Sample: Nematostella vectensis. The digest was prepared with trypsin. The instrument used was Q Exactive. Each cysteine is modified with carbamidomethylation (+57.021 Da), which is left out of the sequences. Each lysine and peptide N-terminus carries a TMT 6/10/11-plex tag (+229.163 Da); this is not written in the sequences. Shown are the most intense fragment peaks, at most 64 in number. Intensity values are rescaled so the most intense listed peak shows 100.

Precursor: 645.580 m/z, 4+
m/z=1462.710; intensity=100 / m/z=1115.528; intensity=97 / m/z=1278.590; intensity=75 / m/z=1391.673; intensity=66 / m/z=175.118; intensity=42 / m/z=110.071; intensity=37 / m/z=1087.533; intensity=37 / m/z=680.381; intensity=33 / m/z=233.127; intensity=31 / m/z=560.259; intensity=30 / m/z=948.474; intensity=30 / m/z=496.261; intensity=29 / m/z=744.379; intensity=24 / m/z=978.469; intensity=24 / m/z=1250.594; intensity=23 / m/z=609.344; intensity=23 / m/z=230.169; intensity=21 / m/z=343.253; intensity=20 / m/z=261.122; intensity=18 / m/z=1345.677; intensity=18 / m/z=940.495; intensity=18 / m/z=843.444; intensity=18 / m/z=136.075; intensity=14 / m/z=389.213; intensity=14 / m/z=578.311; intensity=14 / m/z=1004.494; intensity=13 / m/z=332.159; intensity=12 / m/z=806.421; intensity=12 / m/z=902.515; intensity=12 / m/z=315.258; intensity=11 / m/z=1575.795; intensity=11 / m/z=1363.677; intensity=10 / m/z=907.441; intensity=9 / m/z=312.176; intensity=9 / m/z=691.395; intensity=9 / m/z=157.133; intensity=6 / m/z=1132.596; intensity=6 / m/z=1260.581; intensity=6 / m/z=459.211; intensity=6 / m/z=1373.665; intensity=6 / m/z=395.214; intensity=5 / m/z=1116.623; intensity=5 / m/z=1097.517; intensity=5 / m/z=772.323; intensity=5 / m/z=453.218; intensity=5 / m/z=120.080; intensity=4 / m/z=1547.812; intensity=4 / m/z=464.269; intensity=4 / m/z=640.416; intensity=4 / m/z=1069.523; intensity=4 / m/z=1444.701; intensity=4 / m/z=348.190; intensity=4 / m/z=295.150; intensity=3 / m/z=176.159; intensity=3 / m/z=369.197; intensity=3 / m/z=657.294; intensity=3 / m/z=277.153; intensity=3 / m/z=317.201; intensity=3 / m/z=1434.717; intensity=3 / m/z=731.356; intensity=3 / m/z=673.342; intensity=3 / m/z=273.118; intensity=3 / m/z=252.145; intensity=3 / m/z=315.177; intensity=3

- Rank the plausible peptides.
  - SFNIDGDHYLAIPYAITM[Oxidation]HR (prob. 99%)

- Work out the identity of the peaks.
  110.071,imm(H)
120.080,imm(F)
136.075,imm(Y)
175.118,y1
230.169,intact tag
233.127,int. PY-CO
261.122,int. PY
277.153,int. YL
295.150,y2-NH3
312.176,y2
317.201,b1
332.159,int. PYA
348.190,int. YLA
395.214,y3-CH4SO
459.211,y3
464.269,b2
496.261,y4-CH4SO
560.259,y4
578.311,b3
609.344,y5-CH4SO
673.342,y5
680.381,y6-CH4SO
691.395,b4
744.379,y6
806.421,b5
843.444,y7-CH4SO
907.441,y7
940.495,y8-CH4SO
978.469,b7
1004.494,y8
1087.533,a8
1097.517,b8-H2O
1115.528,b8
1250.594,a9
1260.581,b9-H2O
1278.590,b9
1363.677,a10
1373.665,b10-H2O
1391.673,b10
1434.717,a11
1444.701,b11-H2O
1462.710,b11
1575.795,b12

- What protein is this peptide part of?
  Uncharacterized protein (NEMVEDRAFT_v1g222660, A7T5M4), residues 195 to 214; the same sequence is also encoded elsewhere (other genes: 1).

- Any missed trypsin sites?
  Missed cleavages: none.

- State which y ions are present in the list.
  y1, y2, y3, y4, y5, y6, y7 and y8.

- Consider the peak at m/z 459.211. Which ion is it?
  m/z 459.211 is assigned as y3, that is, the last 3 residues (MHR), charge 1+.